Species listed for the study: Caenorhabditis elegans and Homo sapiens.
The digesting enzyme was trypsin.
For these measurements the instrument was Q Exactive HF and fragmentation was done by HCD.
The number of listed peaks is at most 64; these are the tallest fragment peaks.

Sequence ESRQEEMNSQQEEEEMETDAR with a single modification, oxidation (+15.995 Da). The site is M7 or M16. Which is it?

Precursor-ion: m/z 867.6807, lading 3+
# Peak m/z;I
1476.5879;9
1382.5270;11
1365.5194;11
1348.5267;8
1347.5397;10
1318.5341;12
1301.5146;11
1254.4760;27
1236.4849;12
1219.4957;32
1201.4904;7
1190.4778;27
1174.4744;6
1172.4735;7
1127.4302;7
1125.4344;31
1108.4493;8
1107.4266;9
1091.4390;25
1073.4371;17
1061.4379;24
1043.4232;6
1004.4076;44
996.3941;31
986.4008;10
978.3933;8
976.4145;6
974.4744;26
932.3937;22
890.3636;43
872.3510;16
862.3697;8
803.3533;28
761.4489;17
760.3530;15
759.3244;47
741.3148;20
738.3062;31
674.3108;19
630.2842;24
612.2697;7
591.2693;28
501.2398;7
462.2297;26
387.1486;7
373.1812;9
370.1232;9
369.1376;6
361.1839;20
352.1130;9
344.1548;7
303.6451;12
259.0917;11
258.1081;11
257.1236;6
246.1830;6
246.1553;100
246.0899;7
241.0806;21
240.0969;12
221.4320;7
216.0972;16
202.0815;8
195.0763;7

The modification lies on M16, hence ESRQEEMNSQQEEEEM[Oxidation]ETDAR. Looking at b7 at 890.3636, b8 at 1004.4076 and b10 at 1219.4957, the match is with M16, not with M7.

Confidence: 99%
Interpreted peaks: 202.0815 is int(NS), 216.0972 is int(SQ), 240.0969 is int(QE-H2O), 241.0806 is int(EE-H2O), 246.0899 is int(MN), 246.1553 is y2, 257.1236 is int(QQ), 258.1081 is int(QE), 259.0917 is int(EE), 344.1548 is y3-NH3, 361.1839 is y3, 369.1376 is int(QEE-H2O), 373.1812 is b3, 387.1486 is int(QEE), 462.2297 is y4, 501.2398 is b4, 591.2693 is y5, 612.2697 is b5-H2O, 630.2842 is b5, 674.3108 is y6-CH4SO, 738.3062 is y6, 741.3148 is b6-H2O, 759.3244 is b6, 803.3533 is y7-CH4SO, 862.3697 is a7, 872.3510 is b7-H2O, 890.3636 is b7, 932.3937 is y8-CH4SO, 976.4145 is a8, 986.4008 is b8-H2O, 996.3941 is y8, 1004.4076 is b8, 1061.4379 is y9-CH4SO, 1073.4371 is b9-H2O, 1091.4390 is b9, 1107.4266 is y9-H2O, 1125.4344 is y9, 1190.4778 is y10-CH4SO, 1201.4904 is b10-H2O, 1219.4957 is b10, 1236.4849 is y20²⁺, 1254.4760 is y10, 1318.5341 is y11-CH4SO, 1382.5270 is y11, 1476.5879 is b12